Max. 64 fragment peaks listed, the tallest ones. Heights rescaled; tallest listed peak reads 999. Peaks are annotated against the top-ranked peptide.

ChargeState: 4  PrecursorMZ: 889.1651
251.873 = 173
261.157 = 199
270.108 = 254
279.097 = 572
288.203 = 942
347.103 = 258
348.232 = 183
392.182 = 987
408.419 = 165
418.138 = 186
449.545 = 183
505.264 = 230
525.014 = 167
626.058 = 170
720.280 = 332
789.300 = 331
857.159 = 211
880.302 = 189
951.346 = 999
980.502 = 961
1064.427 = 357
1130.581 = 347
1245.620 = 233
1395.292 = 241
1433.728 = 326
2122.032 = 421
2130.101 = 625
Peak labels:
261.157: y2+ +NK
980.502: y17++
2130.101: y19+ +GI
1245.620: y22++ +AC(+57.02)E
720.280: b6+
880.302: b7+ +C(+57.02)
951.346: b8+ +A
1064.427: b9+ +I
347.103: C(+57.02)EG internal
418.138: AC(+57.02)EG internal
Leading candidate: C(+57.02)TGC(+57.02)QLC(+57.02)AIAC(+57.02)EGIAEAIGMVKVDENWKQNK
Confidence: possible

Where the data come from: The sample was prepared from Nitrososphaera viennensis EN76. Conditions of this sample: strain: EN76; material: cells; treatment: copper limitation (TETA chelator); time: 13 days; extract: TRIzol protein extract. The proteins were cleaved with trypsin. Instrument of acquisition: Q Exactive Plus. Note that fragments of known charge are reported as if singly charged.